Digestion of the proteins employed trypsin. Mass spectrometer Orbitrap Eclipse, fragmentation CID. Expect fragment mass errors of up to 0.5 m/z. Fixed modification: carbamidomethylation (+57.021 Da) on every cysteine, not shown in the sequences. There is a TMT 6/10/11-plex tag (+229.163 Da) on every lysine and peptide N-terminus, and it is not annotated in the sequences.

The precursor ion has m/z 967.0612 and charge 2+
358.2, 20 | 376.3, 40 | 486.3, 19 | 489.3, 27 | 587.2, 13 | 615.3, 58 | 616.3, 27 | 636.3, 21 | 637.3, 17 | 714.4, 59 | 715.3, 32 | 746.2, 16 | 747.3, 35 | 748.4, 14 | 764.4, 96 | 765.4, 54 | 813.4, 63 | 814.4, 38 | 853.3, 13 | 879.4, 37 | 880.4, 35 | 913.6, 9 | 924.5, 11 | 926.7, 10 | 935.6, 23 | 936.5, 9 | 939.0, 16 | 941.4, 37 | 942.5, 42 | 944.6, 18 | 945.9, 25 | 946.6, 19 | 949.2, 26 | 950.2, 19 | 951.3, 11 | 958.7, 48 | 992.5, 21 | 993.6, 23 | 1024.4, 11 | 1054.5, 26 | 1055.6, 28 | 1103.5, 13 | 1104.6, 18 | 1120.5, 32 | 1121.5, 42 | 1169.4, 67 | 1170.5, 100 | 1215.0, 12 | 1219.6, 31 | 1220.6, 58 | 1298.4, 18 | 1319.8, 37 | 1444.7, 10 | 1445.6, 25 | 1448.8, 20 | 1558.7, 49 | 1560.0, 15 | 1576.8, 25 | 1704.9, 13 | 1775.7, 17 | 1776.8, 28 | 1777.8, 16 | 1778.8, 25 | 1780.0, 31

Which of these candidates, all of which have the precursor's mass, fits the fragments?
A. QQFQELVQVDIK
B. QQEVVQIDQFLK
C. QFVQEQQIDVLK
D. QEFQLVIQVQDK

(B)
Totals of matched b and y ions: 6 for A, 17 for B, 6 for C and 2 for D.

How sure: 99%
Interpreted peaks: b1 at 358.2; y1 at 376.3; b2 at 486.3; y2 at 489.3; a3 at 587.2; b3 at 615.3; b3 M+1 at 616.3; y3 at 636.3; b4 at 714.4; b4 M+1 at 715.3; y4 at 764.4; y4 M+1 at 765.4; b5 at 813.4; b5 M+1 at 814.4; y5 at 879.4; b6-NH3 at 924.5; b6 at 941.4; y6 at 992.5; b7 at 1054.5; y7-NH3 at 1103.5; y7 at 1120.5; y8 at 1219.6; b10 at 1444.7